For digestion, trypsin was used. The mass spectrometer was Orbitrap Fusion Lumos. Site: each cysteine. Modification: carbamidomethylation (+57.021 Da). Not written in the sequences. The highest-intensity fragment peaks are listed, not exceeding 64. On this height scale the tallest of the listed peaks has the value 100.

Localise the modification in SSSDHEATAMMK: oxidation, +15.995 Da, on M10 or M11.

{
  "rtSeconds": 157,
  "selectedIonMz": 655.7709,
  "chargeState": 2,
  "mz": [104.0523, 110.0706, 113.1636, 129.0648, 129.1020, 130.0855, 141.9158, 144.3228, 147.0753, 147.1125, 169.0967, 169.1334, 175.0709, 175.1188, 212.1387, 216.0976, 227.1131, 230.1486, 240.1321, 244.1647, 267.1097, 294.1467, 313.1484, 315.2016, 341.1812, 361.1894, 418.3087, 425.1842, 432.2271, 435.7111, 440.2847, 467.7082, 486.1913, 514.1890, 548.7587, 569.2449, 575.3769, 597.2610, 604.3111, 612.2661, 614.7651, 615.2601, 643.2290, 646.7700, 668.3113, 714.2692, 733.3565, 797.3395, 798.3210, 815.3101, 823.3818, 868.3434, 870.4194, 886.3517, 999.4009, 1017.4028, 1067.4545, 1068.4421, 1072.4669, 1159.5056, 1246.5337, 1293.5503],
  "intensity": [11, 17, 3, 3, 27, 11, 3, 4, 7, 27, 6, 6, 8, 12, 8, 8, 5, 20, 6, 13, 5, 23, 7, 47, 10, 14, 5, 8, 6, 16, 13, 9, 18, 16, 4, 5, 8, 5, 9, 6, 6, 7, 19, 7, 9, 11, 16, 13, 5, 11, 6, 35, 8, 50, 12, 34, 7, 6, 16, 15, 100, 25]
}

The fragment evidence, y2 at 294.1467 and b10 at 1017.4028, agrees with M11 but not with M10. The modification sits at M11, so the peptide is SSSDHEATAMM(ox)K.

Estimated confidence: confident
Fragment ions: 886.3517 b9; 868.3434 b9-H2O; 1017.4028 b10; 129.1020 y1-H2O; 147.1125 y1; 294.1467 y2; 230.1486 y2-CH4SO; 643.2290 b6; 486.1913 a5; 110.0706 immonium H; 733.3565 y7-CH4SO; 1072.4669 y10-CH4SO; 435.7111 y8-CH4SO^2; 514.1890 b5; 1159.5056 y11-CH4SO; 361.1894 y3-CH4SO; 797.3395 y7; 714.2692 b7; 130.0855 y1-NH3; 104.0523 immonium M; 815.3101 b8; 604.3111 y6-CH4SO; 467.7082 y8^2; 668.3113 y6; 175.0709 b2; 425.1842 y3; 646.7700 parent-H2O^2; 147.0753 a2; 432.2271 y4-CH4SO; 267.1097 int HE